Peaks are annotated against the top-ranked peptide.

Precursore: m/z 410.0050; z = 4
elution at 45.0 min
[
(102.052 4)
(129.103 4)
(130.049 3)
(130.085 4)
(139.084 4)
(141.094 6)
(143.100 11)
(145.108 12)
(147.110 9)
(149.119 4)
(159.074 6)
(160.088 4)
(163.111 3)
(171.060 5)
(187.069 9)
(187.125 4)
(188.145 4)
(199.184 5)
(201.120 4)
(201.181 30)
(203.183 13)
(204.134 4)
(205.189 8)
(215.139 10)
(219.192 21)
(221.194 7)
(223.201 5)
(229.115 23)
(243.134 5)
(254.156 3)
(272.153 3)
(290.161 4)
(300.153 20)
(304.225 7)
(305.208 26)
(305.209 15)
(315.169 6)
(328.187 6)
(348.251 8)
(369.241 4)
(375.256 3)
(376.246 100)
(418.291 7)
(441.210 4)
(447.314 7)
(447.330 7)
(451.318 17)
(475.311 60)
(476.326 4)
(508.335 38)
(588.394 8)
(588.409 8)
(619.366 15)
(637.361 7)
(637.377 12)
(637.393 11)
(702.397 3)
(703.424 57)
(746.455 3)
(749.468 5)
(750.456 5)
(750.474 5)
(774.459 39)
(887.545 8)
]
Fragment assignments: 376.246 = b1, 475.311 = b2, 703.424 = b4, 774.459 = b5, 508.335 = y2, 229.115 = int LD, 300.153 = int LDA, 451.318 = y1, 305.209 = intact tag, 619.366 = y3-H2O, 637.377 = y3, 215.139 = int LE-CO, 187.069 = int DA, 887.545 = b6, 348.251 = a1, 588.394 = b3, 447.314 = a2, 159.074 = int DA-CO, 328.187 = int VLD, 750.456 = y4, 243.134 = int LE, 201.120 = int LD-CO
Proposed sequence: [iTRAQ8plex]-AVLDALLEGK[iTRAQ8plex]
Probability correct: 99%
Competing matches: -
Mods: an iTRAQ 8-plex tag on the N-terminus and an iTRAQ 8-plex tag on K10
Elemental formula: C60[13C]14H129N17[15N]2O21
Error: -6.8 ppm
Intensity explained: 62%
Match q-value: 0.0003
Stretches of unproven order: none

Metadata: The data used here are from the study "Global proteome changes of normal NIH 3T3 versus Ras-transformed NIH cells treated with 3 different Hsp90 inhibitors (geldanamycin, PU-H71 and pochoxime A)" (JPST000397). Sample: Mus musculus. Cleavage enzyme: trypsin. Measurements were performed with TripleTOF 5600 as the instrument.